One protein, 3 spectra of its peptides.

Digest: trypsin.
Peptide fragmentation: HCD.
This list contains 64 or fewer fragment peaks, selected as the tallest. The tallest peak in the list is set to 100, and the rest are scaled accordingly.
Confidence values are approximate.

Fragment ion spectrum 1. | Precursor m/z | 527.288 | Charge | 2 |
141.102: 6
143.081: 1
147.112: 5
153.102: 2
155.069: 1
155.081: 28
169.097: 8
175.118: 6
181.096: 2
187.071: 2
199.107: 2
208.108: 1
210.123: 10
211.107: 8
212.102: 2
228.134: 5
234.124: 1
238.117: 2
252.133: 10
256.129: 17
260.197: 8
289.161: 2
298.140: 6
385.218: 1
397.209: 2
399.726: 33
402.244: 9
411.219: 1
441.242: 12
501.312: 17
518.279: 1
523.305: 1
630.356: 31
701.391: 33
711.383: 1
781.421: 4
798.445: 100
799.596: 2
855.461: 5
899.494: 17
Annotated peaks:
175.118  y1
289.161  y2
402.244  y3
501.312  y4
630.356  y5
701.391  y6
798.445  y7
399.726  y7 2+
899.494  y8
155.081  b2
256.129  b3
385.218  y3-NH3
781.421  y7-NH3
441.242  y8-H2O 2+
238.117  b3-H2O
228.134  a3
518.279  precursor-H2O 2+
141.102  int. PA-CO
169.097  int. PA
181.096  int. PT-H2O
199.107  int. PT
298.140  int. PAE
397.209  int. PAEV
Candidate: GPTPAEVLNR (0.99)

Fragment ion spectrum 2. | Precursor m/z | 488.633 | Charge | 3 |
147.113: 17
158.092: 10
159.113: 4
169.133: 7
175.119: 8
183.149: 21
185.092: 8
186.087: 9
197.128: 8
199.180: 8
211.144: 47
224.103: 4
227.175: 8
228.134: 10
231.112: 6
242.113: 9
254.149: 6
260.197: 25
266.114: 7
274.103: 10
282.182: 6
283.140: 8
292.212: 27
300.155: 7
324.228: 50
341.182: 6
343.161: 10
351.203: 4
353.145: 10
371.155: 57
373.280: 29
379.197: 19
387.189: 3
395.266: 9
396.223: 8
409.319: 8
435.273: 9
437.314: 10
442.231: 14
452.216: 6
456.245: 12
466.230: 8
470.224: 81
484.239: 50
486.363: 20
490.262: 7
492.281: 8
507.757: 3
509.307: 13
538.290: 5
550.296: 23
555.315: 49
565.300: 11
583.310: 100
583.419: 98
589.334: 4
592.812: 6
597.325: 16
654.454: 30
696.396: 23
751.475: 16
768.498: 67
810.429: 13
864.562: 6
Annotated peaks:
147.113  y1
260.197  y2
373.280  y3
486.363  y4
583.419  y5
292.212  y5 2+
654.454  y6
768.498  y7
197.128  b2
341.182  b4
470.224  b5
583.310  b6
696.396  b7
810.429  b8
751.475  y7-NH3
864.562  y8-NH3
452.216  b5-H2O
565.300  b6-H2O
169.133  a2
442.231  a5
555.315  a6
158.092  int. NA-CO
183.149  int. PL-CO
185.092  int. PS
186.087  int. NA
199.180  int. II-CO
211.144  int. PL
224.103  int. PSG-H2O
227.175  int. II
228.134  int. IN
242.113  int. PSG
274.103  int. SGE
282.182  int. APL
283.140  int. NAP
300.155  int. GEI
324.228  int. PLL
371.155  int. PSGE
387.189  int. SGEI
395.266  int. APLL
396.223  int. INAP
437.314  int. PLLL
484.239  int. PSGEI
597.325  int. PSGEII
Candidate: VPSGEIINAPLLLK (0.99)

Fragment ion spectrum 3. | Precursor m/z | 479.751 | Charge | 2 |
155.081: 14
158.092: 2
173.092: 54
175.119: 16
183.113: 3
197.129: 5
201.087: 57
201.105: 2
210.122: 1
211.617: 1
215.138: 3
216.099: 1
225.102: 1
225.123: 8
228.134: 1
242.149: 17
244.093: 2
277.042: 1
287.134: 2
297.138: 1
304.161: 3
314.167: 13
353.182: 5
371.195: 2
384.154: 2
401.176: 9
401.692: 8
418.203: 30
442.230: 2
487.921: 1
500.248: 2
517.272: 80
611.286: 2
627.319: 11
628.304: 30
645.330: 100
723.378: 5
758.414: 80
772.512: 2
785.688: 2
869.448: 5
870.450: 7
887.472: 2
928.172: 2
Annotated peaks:
175.119  y1
304.161  y2
418.203  y3
517.272  y4
645.330  y5
758.414  y6
201.087  b2
314.167  b3
442.230  b4
158.092  y1-NH3
287.134  y2-NH3
401.176  y3-NH3
500.248  y4-NH3
627.319  y5-H2O
628.304  y5-NH3
371.195  y6-NH3 2+
869.448  y7-H2O
173.092  a2
216.099  int. NE-CO
228.134  int. QV
242.149  int. IQ
244.093  int. NE
Candidate: AEIQVNER (0.99)

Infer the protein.
Putative N-acetylneuraminic acid synthetase (neuB, Q6MMF1, Bdellovibrio bacteriovorus).

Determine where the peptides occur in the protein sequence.
VPSGEIINAPLLLK (117-130), GPTPAEVLNR (289-298), AEIQVNER (309-316).

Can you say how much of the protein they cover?
Sequence coverage is 9% (32 of 356 residues).